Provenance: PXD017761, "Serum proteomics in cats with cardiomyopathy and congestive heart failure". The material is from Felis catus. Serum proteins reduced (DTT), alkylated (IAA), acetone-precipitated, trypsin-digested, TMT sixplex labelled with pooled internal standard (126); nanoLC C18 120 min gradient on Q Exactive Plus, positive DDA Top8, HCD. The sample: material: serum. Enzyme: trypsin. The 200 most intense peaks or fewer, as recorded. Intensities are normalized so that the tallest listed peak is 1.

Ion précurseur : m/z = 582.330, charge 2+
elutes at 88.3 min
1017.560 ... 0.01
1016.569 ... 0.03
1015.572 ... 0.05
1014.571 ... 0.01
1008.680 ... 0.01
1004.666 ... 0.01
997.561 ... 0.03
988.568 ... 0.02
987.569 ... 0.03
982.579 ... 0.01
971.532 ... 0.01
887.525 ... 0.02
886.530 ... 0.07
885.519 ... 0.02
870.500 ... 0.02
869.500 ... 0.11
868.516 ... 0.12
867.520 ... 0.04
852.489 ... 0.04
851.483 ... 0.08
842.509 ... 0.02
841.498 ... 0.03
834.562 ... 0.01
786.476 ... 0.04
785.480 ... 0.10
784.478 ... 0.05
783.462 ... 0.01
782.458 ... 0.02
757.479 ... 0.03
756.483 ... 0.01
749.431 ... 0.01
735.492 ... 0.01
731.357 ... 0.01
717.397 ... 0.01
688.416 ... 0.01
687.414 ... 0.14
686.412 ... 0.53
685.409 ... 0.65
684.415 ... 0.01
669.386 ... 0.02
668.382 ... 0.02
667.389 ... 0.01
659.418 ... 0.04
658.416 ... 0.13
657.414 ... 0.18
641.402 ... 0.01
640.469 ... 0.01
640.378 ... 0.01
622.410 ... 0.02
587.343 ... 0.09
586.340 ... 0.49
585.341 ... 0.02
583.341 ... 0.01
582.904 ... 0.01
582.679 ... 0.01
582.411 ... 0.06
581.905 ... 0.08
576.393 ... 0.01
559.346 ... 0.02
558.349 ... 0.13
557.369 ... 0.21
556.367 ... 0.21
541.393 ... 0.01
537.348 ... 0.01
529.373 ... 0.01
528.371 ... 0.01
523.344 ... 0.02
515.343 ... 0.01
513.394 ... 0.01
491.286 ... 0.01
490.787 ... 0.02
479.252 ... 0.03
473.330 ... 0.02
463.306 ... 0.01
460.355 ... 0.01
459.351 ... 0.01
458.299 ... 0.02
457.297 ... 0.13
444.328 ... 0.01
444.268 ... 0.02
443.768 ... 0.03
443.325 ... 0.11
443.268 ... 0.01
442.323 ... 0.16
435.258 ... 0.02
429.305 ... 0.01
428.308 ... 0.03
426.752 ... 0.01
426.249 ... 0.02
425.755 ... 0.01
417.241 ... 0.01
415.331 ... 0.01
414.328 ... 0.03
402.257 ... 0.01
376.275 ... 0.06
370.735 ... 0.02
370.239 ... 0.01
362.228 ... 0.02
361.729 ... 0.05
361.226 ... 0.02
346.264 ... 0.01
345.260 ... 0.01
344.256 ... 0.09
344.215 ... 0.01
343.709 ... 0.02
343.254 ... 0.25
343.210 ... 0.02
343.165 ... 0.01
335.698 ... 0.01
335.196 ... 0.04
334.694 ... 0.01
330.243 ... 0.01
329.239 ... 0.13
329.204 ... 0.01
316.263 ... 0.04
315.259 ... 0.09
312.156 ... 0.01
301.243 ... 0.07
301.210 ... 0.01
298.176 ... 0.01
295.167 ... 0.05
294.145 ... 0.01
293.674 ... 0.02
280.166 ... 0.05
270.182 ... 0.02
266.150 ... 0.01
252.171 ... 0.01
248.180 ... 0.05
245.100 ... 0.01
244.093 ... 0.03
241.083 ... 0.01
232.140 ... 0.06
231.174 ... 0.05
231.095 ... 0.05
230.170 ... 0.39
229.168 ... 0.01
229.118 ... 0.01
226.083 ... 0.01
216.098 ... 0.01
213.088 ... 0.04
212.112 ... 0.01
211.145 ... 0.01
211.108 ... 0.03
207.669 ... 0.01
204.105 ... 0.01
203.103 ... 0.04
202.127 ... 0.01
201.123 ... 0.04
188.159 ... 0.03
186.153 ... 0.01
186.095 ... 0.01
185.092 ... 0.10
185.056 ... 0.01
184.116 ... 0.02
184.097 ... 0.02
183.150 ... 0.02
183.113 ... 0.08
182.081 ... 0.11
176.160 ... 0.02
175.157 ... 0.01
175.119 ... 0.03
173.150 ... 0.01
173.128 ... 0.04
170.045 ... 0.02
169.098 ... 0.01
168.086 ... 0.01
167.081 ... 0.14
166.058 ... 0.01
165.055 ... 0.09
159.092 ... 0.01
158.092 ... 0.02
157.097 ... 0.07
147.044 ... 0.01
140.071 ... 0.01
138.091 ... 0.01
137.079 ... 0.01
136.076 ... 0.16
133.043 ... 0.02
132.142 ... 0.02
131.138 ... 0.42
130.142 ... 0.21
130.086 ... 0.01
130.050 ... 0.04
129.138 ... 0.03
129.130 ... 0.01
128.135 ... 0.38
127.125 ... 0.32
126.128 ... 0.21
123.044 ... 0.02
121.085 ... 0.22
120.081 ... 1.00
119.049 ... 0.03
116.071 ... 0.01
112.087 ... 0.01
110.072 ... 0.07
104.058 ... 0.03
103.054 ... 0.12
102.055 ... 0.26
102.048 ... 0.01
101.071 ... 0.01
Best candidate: [TMT6plex]-VQEVPSLY
Probability: 99%
Not ruled out: none in contention
Elemental formula: C51[13C]4H87N10[15N]O16 | Calculated mass: 1162.6437 Da | Share of listed intensity explained: 51% | Bonds covered: 7 of 7 | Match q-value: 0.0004 | Protein: Pregnancy zone protein-like (PZP, A0ABI7YCX2) | Protein positions: 1197-1204 | Species: Felis catus | Cleavage: one end was not made by the enzyme | Order not shown by the fragments: none
Peak assignments:
  101.071 immonium Q
  102.055 immonium E
  126.128 tag reporter
  127.125 tag reporter
  128.135 tag reporter
  129.130 tag reporter
  129.138 tag reporter
  130.142 tag reporter
  131.138 tag reporter
  132.142 tag reporter 13C
  136.076 immonium Y
  137.079 immonium Y 13C
  182.081 y1
  230.170 cleaved tag
  231.174 cleaved tag 13C
  280.166 int(PSL-H2O)
  295.167 y2
  298.176 int(PSL)
  301.243 a1
  329.239 b1
  330.243 b1 13C
  429.305 a2
  457.297 b2
  458.299 b2 13C
  479.252 y4
  558.349 a3
  586.340 b3
  587.343 b3 13C
  657.414 a4
  658.416 a4 13C
  659.418 a4 13C2
  668.382 b4-NH3
  669.386 b4-NH3 13C
  685.409 b4
  686.412 b4 13C
  687.414 b4 13C2
  688.416 b4 13C3
  782.458 b5
  783.462 b5 13C
  841.498 a6
  842.509 a6 13C
  851.483 b6-H2O
  852.489 b6-H2O 13C
  869.500 b6
  870.500 b6 13C
  982.579 b7